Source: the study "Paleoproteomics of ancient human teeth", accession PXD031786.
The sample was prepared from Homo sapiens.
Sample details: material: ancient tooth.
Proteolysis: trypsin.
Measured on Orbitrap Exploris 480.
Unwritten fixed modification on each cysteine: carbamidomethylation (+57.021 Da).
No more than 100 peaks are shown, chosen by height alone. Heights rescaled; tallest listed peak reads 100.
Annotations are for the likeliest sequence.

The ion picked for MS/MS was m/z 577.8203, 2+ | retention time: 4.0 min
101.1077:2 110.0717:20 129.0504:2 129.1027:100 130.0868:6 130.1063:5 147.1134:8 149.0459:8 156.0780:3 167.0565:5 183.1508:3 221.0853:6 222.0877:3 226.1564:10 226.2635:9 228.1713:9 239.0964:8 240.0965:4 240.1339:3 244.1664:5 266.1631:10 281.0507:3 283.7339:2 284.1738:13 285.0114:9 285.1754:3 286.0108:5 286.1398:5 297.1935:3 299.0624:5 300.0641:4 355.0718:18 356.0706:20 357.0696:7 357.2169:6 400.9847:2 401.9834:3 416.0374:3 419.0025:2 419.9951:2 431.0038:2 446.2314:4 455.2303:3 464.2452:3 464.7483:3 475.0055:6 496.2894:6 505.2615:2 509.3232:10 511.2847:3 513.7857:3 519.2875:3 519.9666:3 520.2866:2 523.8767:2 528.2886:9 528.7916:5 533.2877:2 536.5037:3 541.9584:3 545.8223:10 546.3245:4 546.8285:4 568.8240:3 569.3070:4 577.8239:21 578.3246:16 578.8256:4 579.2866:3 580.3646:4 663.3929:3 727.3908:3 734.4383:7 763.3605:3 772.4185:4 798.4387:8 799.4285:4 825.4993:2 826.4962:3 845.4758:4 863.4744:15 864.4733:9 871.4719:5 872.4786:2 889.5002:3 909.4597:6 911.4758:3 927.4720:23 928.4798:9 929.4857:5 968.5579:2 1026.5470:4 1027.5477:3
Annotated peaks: y1 147.1134; y2 284.1738; y4 509.3232; y5 580.3646; y6 727.3908; y7 798.4387; y8 927.4720; y8 2+ 464.2452; y9 2+ 528.2886; b2 228.1713; b3 357.2169; b8 871.4719; y1-H2O 129.1027; y1-NH3 130.0868; y2-H2O 266.1631; y6-CH4SO 663.3929; y7-CH4SO 734.4383; y8-CH4SO 863.4744; y8-H2O 909.4597; y8-H2O 2+ 455.2303; y9-CH4SO 2+ 496.2894; y9-H2O 2+ 519.2875; prec-CH4SO 2+ 545.8223; prec-H2O 2+ 568.8240; prec-NH3 2+ 569.3070; prec 2+ 577.8239; int(APK) 297.1935; imm. K 101.1077; imm. H 110.0717; y1-H2O M+1 130.1063; y2 M+1 285.1754; y8 2+ M+1 464.7483; y9 2+ M+1 528.7916; prec-CH4SO 2+ M+1 546.3245; prec-CH4SO 2+ M+2 546.8285; prec 2+ M+1 578.3246; prec 2+ M+2 578.8256; y8-CH4SO M+1 864.4733; b8 M+1 872.4786; y8 M+1 928.4798; y8 M+2 929.4857
Peptide: VKEAM[Oxidation]APKHK
Probability correct: 99%
Modifications: oxidation on M5; Elemental formula: C50H87N15O14S; Calculated monoisotopic mass: 1153.6278 Da; Precursor mass error: -1.5 ppm; Share of listed intensity explained: 62%; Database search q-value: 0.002; Species: Bos taurus